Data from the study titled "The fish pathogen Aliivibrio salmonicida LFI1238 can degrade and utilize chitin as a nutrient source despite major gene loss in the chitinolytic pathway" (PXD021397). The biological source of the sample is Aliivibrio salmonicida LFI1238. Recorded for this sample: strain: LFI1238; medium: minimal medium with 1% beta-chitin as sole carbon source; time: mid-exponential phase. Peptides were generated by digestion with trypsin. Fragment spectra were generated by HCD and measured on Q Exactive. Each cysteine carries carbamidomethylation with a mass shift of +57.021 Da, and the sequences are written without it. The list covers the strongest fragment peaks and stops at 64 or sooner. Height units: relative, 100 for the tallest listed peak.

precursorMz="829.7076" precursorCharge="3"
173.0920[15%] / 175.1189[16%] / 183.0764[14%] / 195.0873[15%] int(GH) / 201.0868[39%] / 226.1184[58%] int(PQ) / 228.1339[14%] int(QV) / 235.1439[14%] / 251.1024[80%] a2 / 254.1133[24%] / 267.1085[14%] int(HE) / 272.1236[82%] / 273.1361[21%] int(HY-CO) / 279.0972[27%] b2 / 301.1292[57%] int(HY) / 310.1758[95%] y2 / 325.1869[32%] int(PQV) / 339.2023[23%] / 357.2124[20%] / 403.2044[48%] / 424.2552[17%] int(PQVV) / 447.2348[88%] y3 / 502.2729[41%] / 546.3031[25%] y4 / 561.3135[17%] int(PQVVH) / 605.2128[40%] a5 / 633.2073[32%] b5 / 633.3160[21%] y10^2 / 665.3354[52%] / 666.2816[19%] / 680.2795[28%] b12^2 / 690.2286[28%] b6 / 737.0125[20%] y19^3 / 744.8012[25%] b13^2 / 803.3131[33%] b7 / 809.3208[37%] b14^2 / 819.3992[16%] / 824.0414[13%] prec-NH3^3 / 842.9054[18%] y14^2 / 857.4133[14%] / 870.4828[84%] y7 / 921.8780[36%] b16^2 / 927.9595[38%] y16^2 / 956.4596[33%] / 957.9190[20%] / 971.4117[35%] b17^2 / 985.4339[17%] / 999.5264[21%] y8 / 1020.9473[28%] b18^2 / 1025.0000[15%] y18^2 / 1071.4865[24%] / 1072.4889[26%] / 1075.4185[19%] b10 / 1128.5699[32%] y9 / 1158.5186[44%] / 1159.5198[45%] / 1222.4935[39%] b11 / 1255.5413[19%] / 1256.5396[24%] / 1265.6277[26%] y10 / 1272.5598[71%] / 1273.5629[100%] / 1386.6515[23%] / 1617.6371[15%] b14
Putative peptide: DYCGHGIGSQFHEEPQVVHYK (confidence 99%)
PTMs: only the fixed ones | Monoisotopic mass: 2486.1073 Da | Mass error: -2.6 ppm | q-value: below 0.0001 | From protein: Methionine aminopeptidase (map, B6EK58) | Precursor neutral mass: 2486.101 Da
Probably mixed in: EAAINSDQYYVNNR (2+), giving y1 (175.1189), b2 (201.0868), b3 (272.1236), y3 (403.2044), y4 (502.2729), y5 (665.3354), y7 (956.4596), y8 (1071.4865), y9 (1158.5186), y10 (1272.5598)